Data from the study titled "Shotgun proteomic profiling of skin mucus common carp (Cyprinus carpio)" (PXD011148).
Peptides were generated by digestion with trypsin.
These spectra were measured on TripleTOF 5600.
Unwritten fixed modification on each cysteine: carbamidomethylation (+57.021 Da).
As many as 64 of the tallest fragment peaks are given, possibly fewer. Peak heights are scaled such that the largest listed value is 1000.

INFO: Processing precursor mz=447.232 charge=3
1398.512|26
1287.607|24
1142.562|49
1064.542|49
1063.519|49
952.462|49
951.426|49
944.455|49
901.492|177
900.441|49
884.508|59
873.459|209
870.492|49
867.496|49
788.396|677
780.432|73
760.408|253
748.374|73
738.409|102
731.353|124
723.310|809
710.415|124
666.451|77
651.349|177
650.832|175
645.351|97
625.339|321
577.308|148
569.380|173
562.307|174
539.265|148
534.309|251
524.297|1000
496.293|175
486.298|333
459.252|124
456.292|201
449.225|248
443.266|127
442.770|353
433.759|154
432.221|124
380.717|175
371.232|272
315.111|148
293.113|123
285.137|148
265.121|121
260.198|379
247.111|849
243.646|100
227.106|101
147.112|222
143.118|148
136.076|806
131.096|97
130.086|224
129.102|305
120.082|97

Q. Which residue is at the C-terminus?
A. That is lysine (K).

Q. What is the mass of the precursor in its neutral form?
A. 1338.674 Da, which is the difference m/z − 1.00728 multiplied by 3.

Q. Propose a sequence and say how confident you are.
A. EYYERLPELK (confidence 98%)

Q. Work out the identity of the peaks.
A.
147.11: y1
260.20: y2
486.30: y4
243.65: y4++
884.51: y7
442.77: y7++
524.30: y8++
293.11: b2
129.10: y1-H2O
130.09: y1-NH3
371.23: y3-H2O
867.50: y7-NH3
433.76: y7-H2O++
723.31: b5-H2O
265.12: a2
136.08: Imm-Y